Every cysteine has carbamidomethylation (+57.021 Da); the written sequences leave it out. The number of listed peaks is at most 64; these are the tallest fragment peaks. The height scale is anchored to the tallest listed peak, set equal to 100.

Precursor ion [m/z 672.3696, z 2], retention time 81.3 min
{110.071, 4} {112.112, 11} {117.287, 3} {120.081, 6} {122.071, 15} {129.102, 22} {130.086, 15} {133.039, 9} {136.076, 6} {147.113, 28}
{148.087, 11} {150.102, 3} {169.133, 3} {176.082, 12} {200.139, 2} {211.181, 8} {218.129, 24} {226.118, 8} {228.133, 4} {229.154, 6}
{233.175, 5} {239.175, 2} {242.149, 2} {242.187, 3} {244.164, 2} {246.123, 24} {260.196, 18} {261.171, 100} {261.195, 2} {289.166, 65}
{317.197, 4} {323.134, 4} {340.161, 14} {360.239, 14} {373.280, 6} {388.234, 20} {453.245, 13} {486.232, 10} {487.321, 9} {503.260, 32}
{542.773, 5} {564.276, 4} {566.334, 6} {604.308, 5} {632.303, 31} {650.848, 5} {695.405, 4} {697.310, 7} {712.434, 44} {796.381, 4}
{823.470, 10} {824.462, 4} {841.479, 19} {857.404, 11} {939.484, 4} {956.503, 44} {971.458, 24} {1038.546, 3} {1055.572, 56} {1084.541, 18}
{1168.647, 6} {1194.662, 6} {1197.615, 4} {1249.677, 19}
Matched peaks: 147.113 [y1 +K], 260.196 [y2 +L], 373.280 [y3 +L], 487.321 [y4 +N], 242.149 [b2 +QI], 857.404 [b7], 971.458 [b8 +N], 486.232 [b8++], 1084.541 [b9 +L], 542.773 [b9++], 1197.615 [b10 +L], 129.102 [y1-H2O], 130.086 [y1-NH3], 242.187 [y2-H2O], 956.503 [y8-NH3]
Suggested sequence: QIESDRQNLLK, 90%
Modified residues: none
Molecular formula: C56H98N18O20
Calculated monoisotopic mass: 1342.7205 Da
Matched intensity: 25%
Bond coverage: 5 of 10
Protein: Borealin (CDCA8, Q53HL2)
Protein's organism: Homo sapiens
Precursor neutral mass: 1342.725 Da

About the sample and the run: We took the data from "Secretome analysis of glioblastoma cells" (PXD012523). The sample material stems from Homo sapiens. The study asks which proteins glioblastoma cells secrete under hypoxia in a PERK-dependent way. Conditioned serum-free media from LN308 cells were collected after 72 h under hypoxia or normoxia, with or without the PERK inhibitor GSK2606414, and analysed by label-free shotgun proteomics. The sample: strain: LN308 glioblastoma cell line; material: conditioned medium (secretome); medium: serum-free DMEM; extract: ethanol-precipitated proteins, tryptic digest. The enzyme used for digestion was trypsin. Mass spectrometer Q Exactive, fragmentation HCD.